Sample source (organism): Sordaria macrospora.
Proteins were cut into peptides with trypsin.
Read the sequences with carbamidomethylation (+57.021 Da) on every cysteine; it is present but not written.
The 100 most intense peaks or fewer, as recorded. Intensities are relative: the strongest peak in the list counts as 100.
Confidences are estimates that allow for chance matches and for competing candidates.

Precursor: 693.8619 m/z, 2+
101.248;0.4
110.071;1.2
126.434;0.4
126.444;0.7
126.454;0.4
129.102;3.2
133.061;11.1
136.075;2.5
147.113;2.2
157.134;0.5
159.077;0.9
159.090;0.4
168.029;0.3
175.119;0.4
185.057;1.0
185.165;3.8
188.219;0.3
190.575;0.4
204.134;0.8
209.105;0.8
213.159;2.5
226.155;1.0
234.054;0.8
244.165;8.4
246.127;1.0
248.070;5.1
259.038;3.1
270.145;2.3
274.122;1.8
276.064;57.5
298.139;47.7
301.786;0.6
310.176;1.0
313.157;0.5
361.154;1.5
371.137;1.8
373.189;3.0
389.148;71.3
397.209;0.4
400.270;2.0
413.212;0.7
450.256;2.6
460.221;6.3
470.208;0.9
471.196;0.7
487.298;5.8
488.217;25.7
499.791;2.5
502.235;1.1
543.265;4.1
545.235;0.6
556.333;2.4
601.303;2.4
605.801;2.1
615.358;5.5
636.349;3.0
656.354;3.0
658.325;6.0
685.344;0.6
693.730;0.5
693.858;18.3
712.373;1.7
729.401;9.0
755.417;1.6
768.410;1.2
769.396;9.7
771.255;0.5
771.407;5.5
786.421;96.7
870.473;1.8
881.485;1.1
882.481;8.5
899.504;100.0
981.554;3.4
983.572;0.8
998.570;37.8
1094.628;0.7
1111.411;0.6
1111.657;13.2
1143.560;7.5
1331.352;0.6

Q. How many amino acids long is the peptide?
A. Peptide length = 12 residues.

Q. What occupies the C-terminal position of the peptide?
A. Lysine (K).

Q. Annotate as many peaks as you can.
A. 899.504 is y8; 786.421 is y7; 389.148 is b3; 276.064 is b2; 998.570 is y9; 488.217 is b4; 693.858 is p²⁺; 1111.657 is y10; 769.396 is y7-NH3; 729.401 is y6; 882.481 is y8-NH3; 244.165 is y2; 1143.560 is b10; 460.221 is a4; 658.325 is b6; 487.298 is y4; 615.358 is y5; 248.070 is a2; 185.165 is internal LV-CO; 981.554 is y9-NH3; 129.102 is y1-H2O; 373.189 is internal CLV; 636.349 is y11²⁺; 450.256 is y8²⁺; 499.791 is y9²⁺; 213.159 is internal LV; 601.303 is b5; 556.333 is y10²⁺; 147.113 is y1; 400.270 is y3; 371.137 is b3-H2O; 274.122 is internal CL; 712.373 is y6-NH3; 361.154 is a3; 768.410 is y7-H2O; 226.155 is y2-H2O; 246.127 is internal CL-CO; 470.208 is b4-H2O; 1094.628 is y10-NH3; 413.212 is internal IGNQ; 685.344 is p-NH3²⁺

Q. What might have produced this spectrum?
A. DCLVIGNQSRPK (99%)

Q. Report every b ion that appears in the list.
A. b2, b3, b4, b5, b6 and b10.